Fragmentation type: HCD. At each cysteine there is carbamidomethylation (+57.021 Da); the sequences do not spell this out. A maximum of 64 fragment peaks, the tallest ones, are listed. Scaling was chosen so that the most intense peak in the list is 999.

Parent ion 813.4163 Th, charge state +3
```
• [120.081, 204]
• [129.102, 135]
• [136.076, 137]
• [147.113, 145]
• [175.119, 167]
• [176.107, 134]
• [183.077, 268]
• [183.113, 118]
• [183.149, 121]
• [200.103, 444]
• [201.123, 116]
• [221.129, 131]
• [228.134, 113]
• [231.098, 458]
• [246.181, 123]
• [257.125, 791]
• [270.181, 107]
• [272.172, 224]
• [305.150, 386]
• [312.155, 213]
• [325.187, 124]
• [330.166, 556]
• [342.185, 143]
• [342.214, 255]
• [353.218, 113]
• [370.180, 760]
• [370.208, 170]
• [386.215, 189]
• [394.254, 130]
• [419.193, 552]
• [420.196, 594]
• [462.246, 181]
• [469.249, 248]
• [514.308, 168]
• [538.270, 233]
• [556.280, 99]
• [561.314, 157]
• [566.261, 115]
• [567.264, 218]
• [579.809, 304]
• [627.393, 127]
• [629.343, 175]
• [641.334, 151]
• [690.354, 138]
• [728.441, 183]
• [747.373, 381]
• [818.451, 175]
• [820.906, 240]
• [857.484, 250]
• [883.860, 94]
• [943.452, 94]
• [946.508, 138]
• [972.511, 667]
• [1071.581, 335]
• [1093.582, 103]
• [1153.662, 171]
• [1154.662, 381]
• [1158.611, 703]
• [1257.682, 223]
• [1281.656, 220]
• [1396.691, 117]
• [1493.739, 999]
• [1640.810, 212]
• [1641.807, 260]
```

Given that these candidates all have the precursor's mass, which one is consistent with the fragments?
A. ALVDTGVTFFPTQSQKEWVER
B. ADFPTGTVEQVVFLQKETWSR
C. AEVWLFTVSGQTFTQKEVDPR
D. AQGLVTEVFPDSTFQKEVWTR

Option D.

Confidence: 99%
Peak labels:
175.119 y1
462.246 y3
561.314 y4
690.354 y5
818.451 y6
946.508 y7
1093.582 y8
1281.656 y10
641.334 y10(2+)
1396.691 y11
1493.739 y12
747.373 y12(2+)
1640.810 y13
820.906 y13(2+)
200.103 b2
257.125 b3
370.208 b4
183.077 b2-NH3
342.214 a4
270.181 internal GLV
312.155 internal VTE-H2O
330.166 internal VTE
120.081 imm(F)
1641.807 y13 M+1